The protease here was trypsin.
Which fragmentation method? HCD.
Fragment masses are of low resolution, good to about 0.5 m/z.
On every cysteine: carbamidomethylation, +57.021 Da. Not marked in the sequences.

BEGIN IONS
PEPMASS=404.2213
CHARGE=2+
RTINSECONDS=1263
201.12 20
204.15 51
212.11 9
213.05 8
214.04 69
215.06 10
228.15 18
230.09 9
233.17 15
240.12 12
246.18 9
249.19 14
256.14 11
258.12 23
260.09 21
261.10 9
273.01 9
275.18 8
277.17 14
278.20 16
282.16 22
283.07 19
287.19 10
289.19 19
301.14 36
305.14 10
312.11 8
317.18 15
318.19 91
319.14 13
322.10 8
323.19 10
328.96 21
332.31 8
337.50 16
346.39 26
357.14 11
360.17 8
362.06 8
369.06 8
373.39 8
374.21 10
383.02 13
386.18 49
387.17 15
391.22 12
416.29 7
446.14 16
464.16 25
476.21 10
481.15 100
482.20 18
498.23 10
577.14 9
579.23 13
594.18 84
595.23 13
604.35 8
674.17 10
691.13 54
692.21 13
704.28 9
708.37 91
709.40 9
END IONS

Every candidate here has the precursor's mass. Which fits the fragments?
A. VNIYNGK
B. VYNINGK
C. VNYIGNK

A; VNIYNGK. b and y ions matched: 7 for A, 5 for B and 5 for C.

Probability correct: 0.99
Annotation:
  204.15 y2
  214.04 b2
  301.14 y3-NH3
  318.19 y3
  464.16 y4-NH3
  481.15 y4
  482.20 y4 isotope
  594.18 y5
  595.23 y5 isotope
  604.35 b5
  708.37 y6
  709.40 y6 isotope